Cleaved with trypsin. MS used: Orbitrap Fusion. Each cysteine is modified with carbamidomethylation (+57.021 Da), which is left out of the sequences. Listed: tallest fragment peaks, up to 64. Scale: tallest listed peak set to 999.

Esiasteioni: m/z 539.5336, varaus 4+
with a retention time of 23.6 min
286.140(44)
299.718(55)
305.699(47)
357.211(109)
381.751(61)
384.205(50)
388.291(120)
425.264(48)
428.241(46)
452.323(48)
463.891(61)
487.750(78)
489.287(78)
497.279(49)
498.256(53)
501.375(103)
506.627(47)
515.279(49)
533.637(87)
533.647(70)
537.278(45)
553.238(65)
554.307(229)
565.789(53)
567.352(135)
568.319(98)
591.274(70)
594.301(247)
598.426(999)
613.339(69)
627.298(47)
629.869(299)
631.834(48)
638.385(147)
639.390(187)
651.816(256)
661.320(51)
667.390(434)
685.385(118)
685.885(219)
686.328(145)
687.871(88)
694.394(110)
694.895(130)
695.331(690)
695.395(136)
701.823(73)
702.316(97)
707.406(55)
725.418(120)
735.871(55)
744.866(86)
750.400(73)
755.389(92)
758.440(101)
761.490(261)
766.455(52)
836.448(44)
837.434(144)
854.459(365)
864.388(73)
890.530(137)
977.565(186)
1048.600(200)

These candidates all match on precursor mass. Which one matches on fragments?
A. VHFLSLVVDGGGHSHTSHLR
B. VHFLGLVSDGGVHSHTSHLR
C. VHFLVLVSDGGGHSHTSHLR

Answer: B (VHFLGLVSDGGVHSHTSHLR). Matched b and y ions: 7 for A, 17 for B and 7 for C.

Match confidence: 0.99
Interpreted peaks: y13^2 (695.331) | b6 (667.390) | y12^2 (651.816) | y11^2 (594.301) | b5 (554.307) | y13-H2O^2 (686.328) | y7 (837.434) | y14^2 (744.866) | y8^2 (487.750) | y6 (750.400) | y5 (613.339) | y13^3 (463.891) | y14-H2O^2 (735.871) | y10^2 (565.789) | b7 (766.455) | b3 (384.205) | b4 (497.279) | y3 (425.264) | y9^2 (537.278)
Probably mixed in: VKEPIASEYPLIKK [z=3] - b3 (357.211) | y3 (388.291) | y4 (501.375) | b5 (567.352) | y5 (598.426) | b6 (638.385) | b7 (725.418) | y6 (761.490) | b8 (854.459) | y7 (890.530) | y8 (977.565) | y9 (1048.600)